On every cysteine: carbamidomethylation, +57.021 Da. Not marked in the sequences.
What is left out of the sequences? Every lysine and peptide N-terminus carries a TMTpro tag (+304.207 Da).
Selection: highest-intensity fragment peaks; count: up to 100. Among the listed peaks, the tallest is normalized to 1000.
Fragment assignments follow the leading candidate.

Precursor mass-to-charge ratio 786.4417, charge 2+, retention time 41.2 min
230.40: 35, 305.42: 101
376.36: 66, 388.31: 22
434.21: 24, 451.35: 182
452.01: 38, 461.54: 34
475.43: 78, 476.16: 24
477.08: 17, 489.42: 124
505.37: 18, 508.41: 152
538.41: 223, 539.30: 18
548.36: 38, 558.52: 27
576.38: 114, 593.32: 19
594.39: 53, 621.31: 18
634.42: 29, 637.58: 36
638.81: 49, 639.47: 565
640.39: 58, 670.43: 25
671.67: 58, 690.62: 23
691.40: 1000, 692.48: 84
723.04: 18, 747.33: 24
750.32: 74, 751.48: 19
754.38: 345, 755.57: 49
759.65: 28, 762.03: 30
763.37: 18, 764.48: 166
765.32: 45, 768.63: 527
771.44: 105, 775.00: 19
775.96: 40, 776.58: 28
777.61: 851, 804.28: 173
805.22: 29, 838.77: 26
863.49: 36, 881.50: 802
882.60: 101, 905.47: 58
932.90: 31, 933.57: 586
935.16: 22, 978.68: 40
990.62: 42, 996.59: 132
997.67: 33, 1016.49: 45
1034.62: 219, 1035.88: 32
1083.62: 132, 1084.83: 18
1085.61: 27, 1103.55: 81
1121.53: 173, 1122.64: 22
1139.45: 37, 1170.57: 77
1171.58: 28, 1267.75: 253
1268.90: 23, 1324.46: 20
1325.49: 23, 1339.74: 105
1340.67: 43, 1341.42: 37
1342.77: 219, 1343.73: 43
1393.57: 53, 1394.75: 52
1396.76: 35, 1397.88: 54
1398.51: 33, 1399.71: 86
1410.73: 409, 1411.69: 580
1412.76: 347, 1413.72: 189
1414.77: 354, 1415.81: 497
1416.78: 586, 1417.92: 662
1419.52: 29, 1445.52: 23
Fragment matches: y1 +K at 451.35, y2 +S at 538.41, y3 +T at 639.47, y4 +E at 768.63, y5 +L at 881.50, y6 +D at 996.59, y7 +S at 1083.62, y8 +S at 1170.57, b2 +PS at 489.42, b3 +S at 576.38, b4 +D at 691.40, b6 +LE at 933.57, b7 +T at 1034.62, b8 +S at 1121.53, y5-H2O at 863.49, y6-H2O at 978.68, b7-H2O at 1016.49, b8-H2O at 1103.55, a3 at 548.36, precursor-H2O^2 at 777.61, y2 M+1 at 539.30, y3 M+1 at 640.39, b4 M+1 at 692.48, y5 M+1 at 882.60, y6 M+1 at 997.67, b8 M+1 at 1122.64, y8 M+1 at 1171.58
Peptide: PSSDLETSK
Assignment confidence: 0.99
Chemical formula: C55[13C]14H116N12[15N]4O24
Theoretical neutral mass: 1570.8699 Da
Bonds covered: 8 of 8
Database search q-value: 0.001
Source protein: Protein FAM114A2 (FAM114A2, Q9NRY5)
Protein positions: 57-65
Protein's organism: Homo sapiens
Precursor neutral mass: 1570.869 Da

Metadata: Species of origin: Homo sapiens. Conditions of this sample: material: cultured cells; health: pancreatic ductal adenocarcinoma (KRAS mutant); extract: total peptides (global proteome); multiplexed conditions: SCH772984 1 uM vs vehicle (DMSO), 1 h and 24 h; fraction: 15. Peptides were generated by digestion with trypsin. Fragmentation by CID; spectra measured on Orbitrap Fusion Lumos. Fragment masses are of low resolution, good to about 0.5 m/z.